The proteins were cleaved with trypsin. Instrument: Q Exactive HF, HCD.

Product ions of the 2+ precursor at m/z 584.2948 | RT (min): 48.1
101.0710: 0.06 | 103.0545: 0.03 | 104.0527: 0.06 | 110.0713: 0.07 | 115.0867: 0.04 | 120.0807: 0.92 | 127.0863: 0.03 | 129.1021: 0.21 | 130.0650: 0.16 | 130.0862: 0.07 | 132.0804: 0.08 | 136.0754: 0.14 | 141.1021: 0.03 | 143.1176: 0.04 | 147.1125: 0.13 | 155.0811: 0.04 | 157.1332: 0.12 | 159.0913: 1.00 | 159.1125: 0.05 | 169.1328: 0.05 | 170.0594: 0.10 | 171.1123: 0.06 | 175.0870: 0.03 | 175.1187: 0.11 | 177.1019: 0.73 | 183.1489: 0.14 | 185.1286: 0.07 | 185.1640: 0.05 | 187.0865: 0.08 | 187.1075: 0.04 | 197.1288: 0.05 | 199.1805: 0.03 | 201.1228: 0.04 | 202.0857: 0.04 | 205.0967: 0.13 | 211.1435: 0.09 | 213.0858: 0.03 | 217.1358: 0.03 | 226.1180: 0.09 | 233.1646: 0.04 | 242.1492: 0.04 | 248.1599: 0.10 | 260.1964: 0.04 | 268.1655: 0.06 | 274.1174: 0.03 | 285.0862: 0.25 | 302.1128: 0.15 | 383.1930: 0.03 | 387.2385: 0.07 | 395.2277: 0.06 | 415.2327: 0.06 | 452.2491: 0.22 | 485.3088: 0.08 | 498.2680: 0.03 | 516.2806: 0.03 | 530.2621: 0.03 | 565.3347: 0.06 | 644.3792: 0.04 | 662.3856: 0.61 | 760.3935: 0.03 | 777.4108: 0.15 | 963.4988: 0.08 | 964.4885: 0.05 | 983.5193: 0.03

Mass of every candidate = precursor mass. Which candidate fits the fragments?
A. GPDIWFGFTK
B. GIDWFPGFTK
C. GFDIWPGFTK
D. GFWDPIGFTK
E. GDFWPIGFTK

Best fit: D
A count of matched b and y ions gives 6 for A, 5 for B, 6 for C, 9 for D and 7 for E.

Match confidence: high, 99%
Marked peaks:
120.0807	immonium F
129.1021	y1-H2O
130.0862	y1-NH3
143.1176	internal-IG-CO
147.1125	y1
159.0913	immonium W
171.1123	internal-IG
177.1019	a2
183.1489	internal-PI-CO
187.0865	b2-H2O
205.0967	b2
211.1435	internal-PI
213.0858	internal-DP
248.1599	y2
268.1655	internal-PIG
274.1174	internal-WD-CO
302.1128	internal-WD
383.1930	internal-DPIG
395.2277	y3
415.2327	internal-PIGF
452.2491	y4
516.2806	internal-PIGFT
565.3347	y5
644.3792	y6-H2O
662.3856	y6
777.4108	y7
963.4988	y8